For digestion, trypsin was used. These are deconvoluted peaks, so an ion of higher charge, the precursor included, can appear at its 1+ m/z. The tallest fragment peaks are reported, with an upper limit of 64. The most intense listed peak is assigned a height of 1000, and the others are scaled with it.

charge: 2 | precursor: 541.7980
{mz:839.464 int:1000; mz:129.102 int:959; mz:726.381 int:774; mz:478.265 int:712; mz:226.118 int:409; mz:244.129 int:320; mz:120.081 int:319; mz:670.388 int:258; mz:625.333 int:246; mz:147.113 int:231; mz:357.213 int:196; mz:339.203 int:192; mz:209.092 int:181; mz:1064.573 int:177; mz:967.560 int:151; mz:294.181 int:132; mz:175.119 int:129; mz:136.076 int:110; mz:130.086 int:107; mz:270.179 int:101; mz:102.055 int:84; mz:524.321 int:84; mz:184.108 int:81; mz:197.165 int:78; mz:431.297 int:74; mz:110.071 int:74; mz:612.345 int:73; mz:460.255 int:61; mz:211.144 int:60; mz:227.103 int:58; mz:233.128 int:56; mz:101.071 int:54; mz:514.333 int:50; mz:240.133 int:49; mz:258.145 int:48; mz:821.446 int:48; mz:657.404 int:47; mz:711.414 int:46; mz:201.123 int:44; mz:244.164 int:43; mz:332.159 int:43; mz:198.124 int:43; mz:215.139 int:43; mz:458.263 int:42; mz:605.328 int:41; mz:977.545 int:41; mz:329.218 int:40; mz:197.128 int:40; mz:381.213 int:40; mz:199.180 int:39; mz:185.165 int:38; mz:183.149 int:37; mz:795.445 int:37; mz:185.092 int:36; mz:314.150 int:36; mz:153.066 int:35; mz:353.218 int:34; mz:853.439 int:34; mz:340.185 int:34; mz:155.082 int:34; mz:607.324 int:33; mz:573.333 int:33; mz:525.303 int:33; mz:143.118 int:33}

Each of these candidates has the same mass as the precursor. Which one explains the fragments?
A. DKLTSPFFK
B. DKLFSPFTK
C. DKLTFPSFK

C, i.e. DKLTFPSFK.

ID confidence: secure
Identified fragments: 120.081 imm(F) | 129.102 y1-H2O+ | 130.086 y1-NH3+ | 147.113 y1+ | 185.092 internal PS | 197.128 internal LT-H2O | 215.139 internal LT | 226.118 b2-H2O+ | 227.103 b2-NH3+ | 244.129 b2+ | 294.181 y2+ | 314.150 internal FPS-H2O | 329.218 a3+ | 332.159 internal FPS | 339.203 b3-H2O+ | 340.185 b3-NH3+ | 357.213 b3+ | 381.213 y3+ | 458.263 b4+ | 460.255 y4-H2O+ | 478.265 y4+ | 605.328 b5+ | 607.324 y5-H2O+ | 625.333 y5+ | 726.381 y6+ | 839.464 y7+ | 967.560 y8+